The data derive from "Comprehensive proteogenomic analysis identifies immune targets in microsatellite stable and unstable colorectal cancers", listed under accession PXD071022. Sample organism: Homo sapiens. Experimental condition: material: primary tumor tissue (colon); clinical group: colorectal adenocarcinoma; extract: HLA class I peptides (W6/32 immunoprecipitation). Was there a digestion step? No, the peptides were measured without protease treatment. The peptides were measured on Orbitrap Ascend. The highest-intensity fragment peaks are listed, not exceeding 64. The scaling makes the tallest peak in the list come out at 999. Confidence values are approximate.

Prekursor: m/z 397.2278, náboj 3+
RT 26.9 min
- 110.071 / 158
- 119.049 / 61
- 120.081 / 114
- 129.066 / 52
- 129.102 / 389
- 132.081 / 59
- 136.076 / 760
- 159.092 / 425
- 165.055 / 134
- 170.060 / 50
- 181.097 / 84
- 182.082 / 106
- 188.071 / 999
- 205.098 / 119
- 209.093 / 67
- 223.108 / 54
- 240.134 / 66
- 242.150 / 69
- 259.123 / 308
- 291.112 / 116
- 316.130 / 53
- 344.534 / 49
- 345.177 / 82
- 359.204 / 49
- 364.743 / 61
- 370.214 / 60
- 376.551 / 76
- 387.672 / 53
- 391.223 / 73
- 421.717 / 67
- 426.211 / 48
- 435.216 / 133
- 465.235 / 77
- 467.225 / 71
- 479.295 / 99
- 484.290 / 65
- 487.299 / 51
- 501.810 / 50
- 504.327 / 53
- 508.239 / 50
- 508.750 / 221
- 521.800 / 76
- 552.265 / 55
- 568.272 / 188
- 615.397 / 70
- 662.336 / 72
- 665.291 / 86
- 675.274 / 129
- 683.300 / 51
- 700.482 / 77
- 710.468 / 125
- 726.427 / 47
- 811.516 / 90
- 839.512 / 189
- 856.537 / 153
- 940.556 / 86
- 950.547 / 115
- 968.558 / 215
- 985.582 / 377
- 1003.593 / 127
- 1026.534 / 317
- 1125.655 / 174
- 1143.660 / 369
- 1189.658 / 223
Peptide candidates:
1. TTRKKIQEW, probability 99%
Theoretical neutral mass: 1188.6615 Da; Error: +0.1 ppm; Intensity explained: 22%; Bonds covered: 6 of 8; Source protein: NADH dehydrogenase [ubiquinone] 1 alpha subcomplex subunit 12 (NDUFA12, Q9UI09); Taxon: Homo sapiens
Peak annotations: y1 +W at 205.098, b3 +TTR at 359.204, b4 +K at 487.299, b5 +K at 615.397, b6^2 +I at 364.743, b7 +Q at 856.537, b8 +E at 985.582, y2-18 at 316.130, b6-18 at 710.468, b7-17 at 839.512, b8-17 at 968.558, b8-18^2 at 484.290, p-18^3 at 391.223, W immonium at 159.092
Likely interfering peptide: KTDYDTREY, 3+, precursor 397.52. Ions: y1 at 182.082, b3 at 345.177, y3 at 467.225, b4 at 508.239, y4 at 568.272, y5 at 683.300